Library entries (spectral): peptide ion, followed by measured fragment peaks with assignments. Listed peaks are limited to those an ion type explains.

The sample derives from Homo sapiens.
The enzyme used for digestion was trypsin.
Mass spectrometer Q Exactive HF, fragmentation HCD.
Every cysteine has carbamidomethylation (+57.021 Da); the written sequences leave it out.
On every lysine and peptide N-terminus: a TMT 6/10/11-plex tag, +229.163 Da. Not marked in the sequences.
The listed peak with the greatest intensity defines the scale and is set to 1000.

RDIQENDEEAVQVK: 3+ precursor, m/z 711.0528
228.1342:69 internal VQ
230.1702:458 tag ion
251.1526:202 b_2^2
371.7238:87 b_4^2
376.2756:936 y_1
436.2451:154 b_5^2
475.3440:618 y_2
484.2719:123 b_2-NH3
493.2661:148 b_6^2
501.2982:149 b_2
541.7747:61 b_7-H2O^2
542.2666:129 b_7-NH3^2
550.7802:1000 b_7^2
585.3925:85 y_3-H2O
586.3753:344 y_3-NH3
597.3560:160 b_3-NH3
603.4026:482 y_3
615.3015:451 b_8^2
679.8226:450 b_9^2
702.4707:243 y_4
715.3411:187 b_10^2
725.4138:133 b_4-NH3
742.4404:58 b_4
773.5073:137 y_5
854.4565:78 b_5-NH3
902.5499:67 y_6
985.5262:59 b_6
1100.5533:193 b_7
1229.5948:67 b_8
1330.6432:65 a_9
1358.6398:112 b_9
Reliability: confident

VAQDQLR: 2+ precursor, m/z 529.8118
112.0872:167 R-NH3 immonium
158.0924:412 y_1-NH3
175.1189:883 y_1
200.1028:85 internal AQ
230.1701:1000 tag ion
244.0926:142 internal QD
271.1762:131 y_2-NH3
288.2026:76 y_2
301.2435:272 a_1
315.1297:92 internal AQD
329.2383:366 b_1
399.2350:74 y_3-NH3
400.2757:399 b_2
416.2613:615 y_3
643.3607:707 b_4
730.3837:242 y_6
743.4240:73 a_5
771.4189:236 b_5
Reliability: probable

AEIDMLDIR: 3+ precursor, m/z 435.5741
112.0872:43 R-NH3 immonium
158.0924:92 y_1-NH3
175.1190:383 y_1
201.1233:135 internal ID-CO
229.1182:50 internal ID
230.1702:210 tag ion
271.1765:115 y_2-NH3
273.2124:110 a_1
288.2029:1000 y_2
301.2071:214 b_1
360.1586:38 internal IDM
402.2548:180 a_2
403.2301:168 y_3
430.2500:653 b_2
515.3389:50 a_3
516.3140:65 y_4
543.3339:111 b_3
647.3531:61 y_5
658.3607:644 b_4
762.3808:38 y_6
Reliability: confident

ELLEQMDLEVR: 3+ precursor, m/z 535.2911
158.0925:133 y_1-NH3
175.1190:328 y_1
201.1233:182 internal DL-CO
215.1390:69 internal LE-CO
229.1182:112 internal DL
230.1701:257 tag ion
243.1340:95 internal LE
257.1607:101 y_2-NH3
274.1873:483 y_2
331.2176:147 a_1
358.1606:82 internal DLE
359.2124:692 b_1
403.2298:104 y_3
444.3017:240 a_2
472.2968:1000 b_2
516.3140:390 y_4
557.3864:102 a_3
585.3810:602 b_3
631.3406:349 y_5
686.4284:62 a_4
714.4230:251 b_4
762.3814:163 y_6
842.4822:77 b_5
Reliability: confident

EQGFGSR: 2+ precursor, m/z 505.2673
112.0872:263 R-NH3 immonium
120.0809:732 F immonium
158.0924:749 y_1-NH3
175.1189:1000 y_1
230.1702:969 tag ion
245.1242:134 y_2-NH3
302.1456:196 y_3-NH3
331.2174:203 a_1
359.2123:383 b_1
459.2760:99 a_2
487.2712:263 b_2
496.2611:116 parent-H2O^2
516.2978:100 a_3
523.2621:163 y_5
544.2928:685 b_3
634.2935:135 y_6-NH3
651.3202:334 y_6
663.3658:323 a_4
691.3609:238 b_4
748.3824:290 b_5
Reliability: confident